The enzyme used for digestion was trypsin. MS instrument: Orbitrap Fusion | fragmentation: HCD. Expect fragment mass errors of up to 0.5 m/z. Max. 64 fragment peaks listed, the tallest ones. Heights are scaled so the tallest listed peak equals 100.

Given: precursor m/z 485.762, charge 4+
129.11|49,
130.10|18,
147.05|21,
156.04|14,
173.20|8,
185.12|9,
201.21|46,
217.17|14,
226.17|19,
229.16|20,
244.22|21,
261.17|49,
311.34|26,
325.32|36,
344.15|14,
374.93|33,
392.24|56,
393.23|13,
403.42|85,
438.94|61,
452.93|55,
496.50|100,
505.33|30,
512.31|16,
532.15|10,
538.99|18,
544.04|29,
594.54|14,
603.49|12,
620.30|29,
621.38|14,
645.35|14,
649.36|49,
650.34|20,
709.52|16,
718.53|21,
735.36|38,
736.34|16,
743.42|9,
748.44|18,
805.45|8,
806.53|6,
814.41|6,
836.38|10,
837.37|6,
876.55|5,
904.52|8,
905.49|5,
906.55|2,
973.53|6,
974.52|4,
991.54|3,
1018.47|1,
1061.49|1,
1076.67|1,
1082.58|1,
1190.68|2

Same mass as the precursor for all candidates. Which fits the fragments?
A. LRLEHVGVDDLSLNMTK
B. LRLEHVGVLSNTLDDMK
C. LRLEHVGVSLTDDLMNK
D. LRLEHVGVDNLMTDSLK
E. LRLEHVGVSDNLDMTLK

LRLEHVGVSLTDDLMNK (C). How many b and y ions match? 13 for A, 15 for B, 21 for C, 13 for D and 14 for E.

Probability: 99%
Peak annotations:
496.50 → b9(2+)
403.42 → b7(2+)
392.24 → y3
452.93 → b8(2+)
129.11 → y1-18
261.17 → y2
649.36 → b5
735.36 → y6
325.32 → b5(2+)
374.93 → b6(2+)
505.33 → y4
620.30 → y5
544.04 → b10-18(2+)
718.53 → b13(2+)
147.05 → y1
244.22 → y2-17 or y4-18(2+)
650.34 → b5 13C
748.44 → b6
736.34 → y6 13C
709.52 → b13-18(2+)
512.31 → b4
594.54 → b11-18(2+)
621.38 → y5 13C
393.23 → y3 13C
603.49 → b11(2+)
836.38 → y7
805.45 → b7
904.52 → b8
973.53 → b9-18
837.37 → y7 13C
905.49 → b8 13C
876.55 → a8
991.54 → b9